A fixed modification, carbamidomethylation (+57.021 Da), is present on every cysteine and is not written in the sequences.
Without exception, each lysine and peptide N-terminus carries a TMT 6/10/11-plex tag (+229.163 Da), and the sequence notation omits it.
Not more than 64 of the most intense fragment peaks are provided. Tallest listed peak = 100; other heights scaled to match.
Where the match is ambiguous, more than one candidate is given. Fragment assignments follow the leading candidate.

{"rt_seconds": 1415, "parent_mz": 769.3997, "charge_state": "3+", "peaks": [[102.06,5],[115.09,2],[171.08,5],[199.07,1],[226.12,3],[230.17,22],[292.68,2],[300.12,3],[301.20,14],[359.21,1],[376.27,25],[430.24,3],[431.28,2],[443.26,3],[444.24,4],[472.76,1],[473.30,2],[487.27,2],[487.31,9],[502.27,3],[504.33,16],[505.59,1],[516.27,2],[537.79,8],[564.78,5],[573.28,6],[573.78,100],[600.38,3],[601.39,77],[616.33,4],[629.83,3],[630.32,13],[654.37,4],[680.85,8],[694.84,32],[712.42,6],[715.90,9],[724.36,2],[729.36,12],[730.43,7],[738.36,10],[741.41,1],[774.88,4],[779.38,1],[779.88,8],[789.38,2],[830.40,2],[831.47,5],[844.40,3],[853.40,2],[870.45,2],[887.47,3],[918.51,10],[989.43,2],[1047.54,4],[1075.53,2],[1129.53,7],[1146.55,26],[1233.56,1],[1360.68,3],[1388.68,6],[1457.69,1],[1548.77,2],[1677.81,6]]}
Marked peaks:
* 376.27 = y1 +K
* 504.33 = y2 +Q
* 601.39 = y3 +P
* 301.20 = y3++
* 730.43 = y4 +E
* 831.47 = y5 +T
* 918.51 = y6 +S
* 1047.54 = y7 +E
* 1548.77 = y12
* 774.88 = y12++
* 473.30 = b2 +SR
* 887.47 = b6
* 444.24 = b6++
* 472.76 = b7++ +G
* 516.27 = b8++ +S
* 1146.55 = b9 +D
* 573.78 = b9++
* 630.32 = b10++ +I
* 1388.68 = b11 +E
* 694.84 = b11++
* 738.36 = b12++ +S
* 853.40 = b14++ +TE
* 487.31 = y2-NH3
* 292.68 = y3-NH3++
* 712.42 = y4-H2O
* 654.37 = b4-NH3
* 741.41 = b5-NH3
* 870.45 = b6-NH3
* 1129.53 = b9-NH3
* 564.78 = b9-H2O++
* 1457.69 = b12-H2O
* 729.36 = b12-H2O++
* 779.88 = b13-H2O++
* 844.40 = b14-H2O++
* 1360.68 = a11
* 226.12 = PQ internal
* 102.06 = E immonium
* 230.17 = tag ion
ID: SRPTSEGSDIESTEPQK [near certain, 99%]
Modifications: only the fixed ones
Elemental formula: C90[13C]8H162N24[15N]2O37
Monoisotopic mass: 2305.1803 Da
Precursor mass error: -1.3 ppm
Matched intensity: 84%
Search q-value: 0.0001
From protein: La-related protein 7 (LARP7, Q4G0J3)
Location: 254-270
Organism: Homo sapiens

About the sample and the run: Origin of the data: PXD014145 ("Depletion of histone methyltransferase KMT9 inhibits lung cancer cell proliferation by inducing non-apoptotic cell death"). This one is from Homo sapiens. Recorded for this sample: strain: A549; material: cells; time: 3 days after transfection; medium: DMEM with 10% fetal calf serum; mixed conditions: siControl and siKMT9alpha knock-down, 4 replicates each. The digestion used trypsin. Which instrument and fragmentation? Q Exactive and HCD.